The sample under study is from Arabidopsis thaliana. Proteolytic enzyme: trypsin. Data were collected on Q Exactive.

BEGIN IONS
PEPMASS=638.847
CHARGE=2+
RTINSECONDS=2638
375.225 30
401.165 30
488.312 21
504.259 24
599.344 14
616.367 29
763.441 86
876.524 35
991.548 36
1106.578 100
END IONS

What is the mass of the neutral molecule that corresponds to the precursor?
M = (m/z − 1.00728) × 2 = 1275.679 Da.

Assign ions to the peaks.
375.225 [y3 +DIK]; 488.312 [y4 +I]; 616.367 [y5 +Q]; 763.441 [y6 +F]; 876.524 [y7 +L]; 991.548 [y8 +D]; 1106.578 [y9 +D]; 401.165 [b4]; 599.344 [y5-NH3]

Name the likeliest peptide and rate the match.
GLDDLFQIDIK
Confidence: confident, 99%

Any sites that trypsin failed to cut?
No, none.

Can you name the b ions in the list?
b4.

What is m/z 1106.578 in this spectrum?
m/z 1106.578, ion y9, the last 9 residues (DDLFQIDIK), charge 1+.

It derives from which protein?
Protein REDUCED CHLOROPLAST COVERAGE 2 (REC2, F4JKH6), residues 231 to 241 (other genes whose proteins hold it: 4).